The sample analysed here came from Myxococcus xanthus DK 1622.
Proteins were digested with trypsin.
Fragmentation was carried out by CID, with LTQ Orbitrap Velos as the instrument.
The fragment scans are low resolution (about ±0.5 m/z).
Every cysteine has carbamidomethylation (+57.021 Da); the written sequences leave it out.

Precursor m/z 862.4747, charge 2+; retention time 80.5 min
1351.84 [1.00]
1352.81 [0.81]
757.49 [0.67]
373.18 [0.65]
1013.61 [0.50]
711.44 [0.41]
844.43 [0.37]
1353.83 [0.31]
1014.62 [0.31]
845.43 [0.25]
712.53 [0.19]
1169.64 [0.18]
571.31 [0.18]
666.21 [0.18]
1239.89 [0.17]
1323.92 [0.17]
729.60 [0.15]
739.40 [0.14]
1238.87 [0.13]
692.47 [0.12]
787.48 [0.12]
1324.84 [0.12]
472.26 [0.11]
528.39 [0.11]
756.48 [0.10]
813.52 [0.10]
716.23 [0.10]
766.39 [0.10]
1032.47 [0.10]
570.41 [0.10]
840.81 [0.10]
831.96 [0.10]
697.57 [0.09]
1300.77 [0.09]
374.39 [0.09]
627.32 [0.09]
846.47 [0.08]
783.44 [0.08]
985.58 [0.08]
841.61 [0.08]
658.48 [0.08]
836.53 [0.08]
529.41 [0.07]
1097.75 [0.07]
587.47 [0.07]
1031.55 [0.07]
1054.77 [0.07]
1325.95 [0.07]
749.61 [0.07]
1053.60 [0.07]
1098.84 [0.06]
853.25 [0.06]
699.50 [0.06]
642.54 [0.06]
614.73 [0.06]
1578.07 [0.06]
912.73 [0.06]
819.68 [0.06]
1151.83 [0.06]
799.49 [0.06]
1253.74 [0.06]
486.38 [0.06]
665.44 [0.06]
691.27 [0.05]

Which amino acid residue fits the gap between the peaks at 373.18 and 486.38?
Taking the difference yields 113.20, in agreement with leucine or isoleucine (L/I), residue mass 113.08.

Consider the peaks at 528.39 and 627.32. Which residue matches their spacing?
The spacing of 98.93 matches valine (V), whose residue mass is 99.07.

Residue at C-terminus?
Lysine, K.

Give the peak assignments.
mz,ion
373.18,y(3) +PEK
486.38,y(4) +I
711.44,y(7) +PGA
1097.75,y(10) +WSL
528.39,b(4)
627.32,b(5) +V
813.52,b(6) +W
1013.61,b(8) +SL
1238.87,b(11) +PGA
1351.84,b(12) +I
1578.07,b(14) +PE
985.58,a(8)
712.53,y(7) M+1
1014.62,b(8) M+1
1098.84,y(10) M+1
1352.81,b(12) M+1

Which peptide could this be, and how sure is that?
REIEVWSLPGAIPEK
Confidence: confident, 99%

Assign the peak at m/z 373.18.
It is y(3) at m/z 373.18: the last 3 residues (PEK), charge 1+.